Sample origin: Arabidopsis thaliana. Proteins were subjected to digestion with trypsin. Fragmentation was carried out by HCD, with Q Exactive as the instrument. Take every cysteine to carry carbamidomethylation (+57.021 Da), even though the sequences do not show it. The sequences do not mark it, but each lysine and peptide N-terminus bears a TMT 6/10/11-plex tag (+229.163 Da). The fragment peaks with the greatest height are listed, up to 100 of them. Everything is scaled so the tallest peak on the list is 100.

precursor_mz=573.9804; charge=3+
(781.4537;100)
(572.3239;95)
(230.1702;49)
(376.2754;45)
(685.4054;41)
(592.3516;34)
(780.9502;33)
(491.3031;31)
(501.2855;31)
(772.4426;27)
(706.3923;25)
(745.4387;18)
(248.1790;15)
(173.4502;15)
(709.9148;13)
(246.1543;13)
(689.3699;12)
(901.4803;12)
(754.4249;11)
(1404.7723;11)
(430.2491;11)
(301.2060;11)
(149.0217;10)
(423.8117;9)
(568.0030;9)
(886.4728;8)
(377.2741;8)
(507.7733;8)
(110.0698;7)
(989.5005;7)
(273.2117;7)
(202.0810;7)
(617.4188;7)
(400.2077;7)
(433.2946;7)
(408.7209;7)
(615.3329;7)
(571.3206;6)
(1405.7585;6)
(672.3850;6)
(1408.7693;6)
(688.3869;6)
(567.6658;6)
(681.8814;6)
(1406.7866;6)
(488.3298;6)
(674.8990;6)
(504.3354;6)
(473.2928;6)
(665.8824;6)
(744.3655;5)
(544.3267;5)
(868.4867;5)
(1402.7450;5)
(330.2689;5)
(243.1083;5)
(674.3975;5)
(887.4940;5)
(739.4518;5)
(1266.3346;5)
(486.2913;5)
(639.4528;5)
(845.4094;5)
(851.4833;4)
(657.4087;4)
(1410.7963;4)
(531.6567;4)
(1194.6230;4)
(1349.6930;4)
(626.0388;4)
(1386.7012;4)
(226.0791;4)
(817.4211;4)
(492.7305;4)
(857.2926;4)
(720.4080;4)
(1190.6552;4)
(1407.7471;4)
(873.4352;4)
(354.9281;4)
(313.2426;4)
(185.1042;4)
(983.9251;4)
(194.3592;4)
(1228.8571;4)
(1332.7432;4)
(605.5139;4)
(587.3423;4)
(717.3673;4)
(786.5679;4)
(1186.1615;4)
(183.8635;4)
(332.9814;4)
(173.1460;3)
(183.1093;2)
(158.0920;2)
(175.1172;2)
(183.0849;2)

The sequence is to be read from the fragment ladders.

Precursor neutral mass is 1718.919 Da (m/z 573.9804, charge state 3+).

y series, read from the C-terminus, beginning at water plus a proton (19.018):
y1 376.2754: +357.2576 = K(+229.16)
y2 491.3031: +115.0277 = D
y3 592.3516: +101.0485 = T
y4 706.3923: +114.0407 = N
From the end of the y ladder to the whole peptide (MH+): 1013.53 = a gap of unknown composition

The b series goes from the N-terminus, and its starting value is a proton (1.007):
b1 301.2060: +300.1987 = A with the terminal +229.16
b2 430.2491: +129.0431 = E
b3 501.2855: +71.0364 = A
b4 572.3239: +71.0384 = A
b5 685.4054: +113.0815 = L/I
b6 772.4426: +87.0372 = S
b7 886.4728: +114.0302 = N

The complement of y 706.3923 lies 128.07 from b 886.4728: Q

We match the spectrum to AEAALSNQNTDK, calculated mass 1718.920 Da. The mass differences alone cannot distinguish L from I.

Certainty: 99%
Fragment assignments:
SN internal 202.08
whole tag 230.17
NQ internal 243.11
y2^2 246.15
a1 273.21
b1 301.21
y1 376.28
y5-H2O^2 408.72
b2 430.25
a3 473.29
y2 491.30
b3 501.29
a4 544.33
b4 572.32
y3 592.35
a5 657.41
b5 685.41
y4-H2O 688.39
y4-NH3 689.37
y4 706.39
b6-H2O 754.42
b6 772.44
y5-NH3 817.42
b7 886.47